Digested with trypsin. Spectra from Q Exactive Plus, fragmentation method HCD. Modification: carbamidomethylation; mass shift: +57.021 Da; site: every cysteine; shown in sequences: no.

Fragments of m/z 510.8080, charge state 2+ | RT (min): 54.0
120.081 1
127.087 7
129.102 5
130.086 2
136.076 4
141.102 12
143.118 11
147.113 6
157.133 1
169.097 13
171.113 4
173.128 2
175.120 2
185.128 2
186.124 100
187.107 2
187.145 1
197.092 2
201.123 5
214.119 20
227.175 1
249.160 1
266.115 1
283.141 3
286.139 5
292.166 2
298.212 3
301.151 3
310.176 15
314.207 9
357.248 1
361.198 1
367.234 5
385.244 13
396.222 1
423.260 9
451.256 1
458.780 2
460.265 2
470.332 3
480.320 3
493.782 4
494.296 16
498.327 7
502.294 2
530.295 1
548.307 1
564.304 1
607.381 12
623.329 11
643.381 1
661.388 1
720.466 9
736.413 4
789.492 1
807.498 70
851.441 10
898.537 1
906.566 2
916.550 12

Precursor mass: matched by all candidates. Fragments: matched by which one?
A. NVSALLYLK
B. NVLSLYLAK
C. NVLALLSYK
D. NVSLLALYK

NVSLLALYK, candidate D. b and y ions matched in the spectrum: 7 for A, 6 for B, 5 for C and 10 for D.

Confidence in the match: 99%
Annotated peaks: {"129.102": "y1-H2O", "130.086": "y1-NH3", "136.076": "immonium Y", "147.113": "y1", "157.133": "internal LA-CO", "169.097": "internal VS-H2O", "173.128": "internal SL-CO", "185.128": "internal LA", "186.124": "a2", "187.107": "internal VS", "197.092": "b2-NH3", "201.123": "internal SL", "214.119": "b2", "227.175": "internal LL", "283.141": "b3-H2O", "292.166": "y2-H2O", "298.212": "internal LLA", "301.151": "b3", "310.176": "y2", "314.207": "internal SLL", "385.244": "internal SLLA", "396.222": "b4-H2O", "423.260": "y3", "494.296": "y4", "502.294": "precursor-NH3 2+", "607.381": "y5", "720.466": "y6", "789.492": "y7-H2O", "807.498": "y7", "906.566": "y8"}